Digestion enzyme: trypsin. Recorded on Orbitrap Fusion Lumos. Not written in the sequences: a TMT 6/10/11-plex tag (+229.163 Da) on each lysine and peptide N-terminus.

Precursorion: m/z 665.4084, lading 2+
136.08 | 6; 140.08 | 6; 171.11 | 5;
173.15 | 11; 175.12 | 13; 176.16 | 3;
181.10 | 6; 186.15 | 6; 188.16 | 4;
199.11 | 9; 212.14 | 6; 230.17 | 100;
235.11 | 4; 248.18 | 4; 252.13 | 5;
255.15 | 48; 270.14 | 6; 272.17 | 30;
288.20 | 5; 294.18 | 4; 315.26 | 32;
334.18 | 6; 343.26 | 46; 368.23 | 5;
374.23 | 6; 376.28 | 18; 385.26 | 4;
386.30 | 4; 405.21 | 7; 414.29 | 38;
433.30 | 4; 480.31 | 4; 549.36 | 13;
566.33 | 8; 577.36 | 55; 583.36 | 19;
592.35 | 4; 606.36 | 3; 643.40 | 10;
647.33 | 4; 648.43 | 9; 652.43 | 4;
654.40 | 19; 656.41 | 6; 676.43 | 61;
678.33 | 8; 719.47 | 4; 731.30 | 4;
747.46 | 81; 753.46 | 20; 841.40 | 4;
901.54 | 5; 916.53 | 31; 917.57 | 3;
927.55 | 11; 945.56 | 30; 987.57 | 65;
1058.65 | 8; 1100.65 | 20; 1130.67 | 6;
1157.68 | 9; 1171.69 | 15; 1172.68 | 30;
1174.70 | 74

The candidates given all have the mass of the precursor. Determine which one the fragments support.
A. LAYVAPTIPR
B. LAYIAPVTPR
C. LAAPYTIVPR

A

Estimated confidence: confident, 99%
Fragment matches: 175.12 (y1 +R), 272.17 (y2 +P), 385.26 (y3 +I), 583.36 (y5 +PT), 654.40 (y6 +A), 753.46 (y7 +V), 916.53 (y8 +Y), 987.57 (y9 +A), 343.26 (b1 +L), 414.29 (b2 +A), 577.36 (b3 +Y), 676.43 (b4 +V), 747.46 (b5 +A), 945.56 (b7 +PT), 1058.65 (b8 +I), 255.15 (y2-17), 368.23 (y3-17), 566.33 (y5-17), 927.55 (b7-18), 315.26 (a1), 386.30 (a2), 549.36 (a3), 648.43 (a4), 719.47 (a5), 917.57 (a7), 656.41 (p-18(2+)), 171.11 (internal VA), 181.10 (internal PT-18), 199.11 (internal PT), 235.11 (internal AY), 252.13 (internal APT-18), 270.14 (internal APT), 334.18 (internal AYV), 405.21 (internal AYVA), 136.08 (Y immonium), 230.17 (whole tag)